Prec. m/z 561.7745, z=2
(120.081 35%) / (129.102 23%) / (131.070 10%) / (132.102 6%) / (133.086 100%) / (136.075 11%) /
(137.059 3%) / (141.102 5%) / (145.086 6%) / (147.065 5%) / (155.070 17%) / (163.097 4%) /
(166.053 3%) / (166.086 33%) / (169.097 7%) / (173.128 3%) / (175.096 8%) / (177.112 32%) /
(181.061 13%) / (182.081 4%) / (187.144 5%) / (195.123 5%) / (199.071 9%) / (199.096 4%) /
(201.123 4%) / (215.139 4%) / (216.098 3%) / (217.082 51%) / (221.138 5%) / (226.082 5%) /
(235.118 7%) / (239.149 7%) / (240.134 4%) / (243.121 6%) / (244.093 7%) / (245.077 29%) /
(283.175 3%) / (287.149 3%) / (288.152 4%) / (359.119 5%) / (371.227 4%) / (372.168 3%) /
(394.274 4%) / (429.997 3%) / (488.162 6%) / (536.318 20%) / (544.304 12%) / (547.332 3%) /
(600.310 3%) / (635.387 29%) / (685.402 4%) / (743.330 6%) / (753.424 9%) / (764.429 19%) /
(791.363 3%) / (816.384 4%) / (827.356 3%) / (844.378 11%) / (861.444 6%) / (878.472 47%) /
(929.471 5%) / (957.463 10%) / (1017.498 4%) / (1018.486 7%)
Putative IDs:
1) DENEVRTLF (99%)
Molecular formula: C48H75N13O18; Calculated monoisotopic mass: 1121.5353 Da; Explained intensity: 48%; Source protein: Bifunctional purine biosynthesis protein ATIC (ATIC, P31939); Organism: Homo sapiens
Identified fragments: F immonium (120.08), y(1) (166.09), int TL-CO (187.14), int TL (215.14), int EN-CO (216.10), a(2) (217.08), int EN-H2O (226.08), int EN (244.09), b(2) (245.08), b(3) (359.12), b(6) 2+ (372.17), b(4) (488.16), y(4) (536.32), y(5) (635.39), b(6) (743.33), y(6) (764.43), a(7) (816.38), b(7)-NH3 (827.36), b(7) (844.38), y(7)-NH3 (861.44), y(7) (878.47), a(8) (929.47), b(8) (957.46)

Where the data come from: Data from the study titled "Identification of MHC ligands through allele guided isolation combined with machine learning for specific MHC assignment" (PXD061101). The specimen is from Homo sapiens. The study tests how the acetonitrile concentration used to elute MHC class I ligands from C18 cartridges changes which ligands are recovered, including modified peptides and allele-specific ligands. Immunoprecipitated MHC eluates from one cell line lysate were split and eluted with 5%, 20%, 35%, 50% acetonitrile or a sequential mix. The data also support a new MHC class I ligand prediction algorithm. Conditions of this sample: strain: LP-1; material: cell line MHC class I immunopeptides; extract: 50% acetonitrile C18 elution. Digestion: none; peptides measured without protease treatment. Note that the data were acquired on Q Exactive with HCD fragmentation.